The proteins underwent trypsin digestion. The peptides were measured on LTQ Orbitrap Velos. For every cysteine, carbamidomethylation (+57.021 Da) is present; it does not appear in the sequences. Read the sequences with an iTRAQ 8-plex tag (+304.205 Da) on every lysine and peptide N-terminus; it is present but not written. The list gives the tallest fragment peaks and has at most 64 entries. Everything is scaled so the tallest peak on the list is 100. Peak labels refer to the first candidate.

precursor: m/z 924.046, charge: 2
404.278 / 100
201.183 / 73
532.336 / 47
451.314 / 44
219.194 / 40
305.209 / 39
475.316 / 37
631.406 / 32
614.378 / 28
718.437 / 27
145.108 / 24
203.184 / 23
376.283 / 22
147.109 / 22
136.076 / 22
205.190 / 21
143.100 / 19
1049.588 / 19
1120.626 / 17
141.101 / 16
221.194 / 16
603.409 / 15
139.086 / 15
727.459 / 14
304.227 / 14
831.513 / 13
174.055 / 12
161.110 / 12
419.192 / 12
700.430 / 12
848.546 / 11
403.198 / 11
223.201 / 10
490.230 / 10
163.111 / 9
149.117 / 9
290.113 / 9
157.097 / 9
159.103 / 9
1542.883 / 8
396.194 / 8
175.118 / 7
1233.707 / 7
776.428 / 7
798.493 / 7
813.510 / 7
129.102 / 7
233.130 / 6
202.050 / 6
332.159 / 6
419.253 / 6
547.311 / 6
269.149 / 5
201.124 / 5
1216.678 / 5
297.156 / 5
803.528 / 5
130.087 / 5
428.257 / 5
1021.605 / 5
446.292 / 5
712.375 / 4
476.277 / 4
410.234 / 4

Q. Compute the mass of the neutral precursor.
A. 1846.077 Da, the result of (m/z minus 1.00728) times 2.

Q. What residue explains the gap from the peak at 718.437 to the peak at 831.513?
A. Spacing 113.076 -> leucine or isoleucine (L/I), residue mass 113.084.

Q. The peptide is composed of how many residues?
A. The peptide has 11 residues.

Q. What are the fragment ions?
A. y1 at 451.31, y2 at 614.38, y3 at 727.46, y4 at 798.49, y7 at 1216.68, b1 at 404.28, b2 at 475.32, b3 at 532.34, b4 at 631.41, b5 at 718.44, b6 at 831.51, b7 at 1049.59, b8 at 1120.63, b9 at 1233.71, b5-H2O at 700.43, b6-H2O at 813.51, a1 at 376.28, a4 at 603.41, a6 at 803.53, int(GV-CO) at 129.10, int(GV) at 157.10, int(SL) at 201.12, int(W[+31.9898]A) at 290.11, int(LW[+31.9898]) at 332.16, int(LW[+31.9898]A) at 403.20, int(SLW[+31.9898]) at 419.19, int(SLW[+31.9898]A) at 490.23, imm. Y at 136.08, intact tag at 305.21

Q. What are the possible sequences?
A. VAGVSLW[+31.9898]ALYK
Certainty: 90%

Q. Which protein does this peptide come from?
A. 40S ribosomal protein S23 (PTTT1_LOCUS29225, A0A8J9S7H6), residues 125 to 135.